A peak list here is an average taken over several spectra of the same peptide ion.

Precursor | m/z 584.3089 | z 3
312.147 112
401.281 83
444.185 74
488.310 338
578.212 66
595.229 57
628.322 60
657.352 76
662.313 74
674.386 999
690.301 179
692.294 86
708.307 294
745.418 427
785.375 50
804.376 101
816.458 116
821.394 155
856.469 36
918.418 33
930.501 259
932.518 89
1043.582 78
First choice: TYNTDLLNAAWSLLR
Estimated confidence: high, 99%
PTMs: none
Chemical formula: C79H123N21O24
Theoretical neutral mass: 1749.9050 Da
Bonds covered: 8 of 14
Residues whose order the peaks leave open: T1-D5, L13-R15
Fragment assignments: 401.281 y3 | 488.310 y4 | 674.386 y5 | 745.418 y6 | 816.458 y7 | 930.501 y8 | 1043.582 y9 | 595.229 b5 | 708.307 b6 | 821.394 b7 | 690.301 b6-H2O

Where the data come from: The origin of the sample is Zea mays. Which fragmentation method? CID.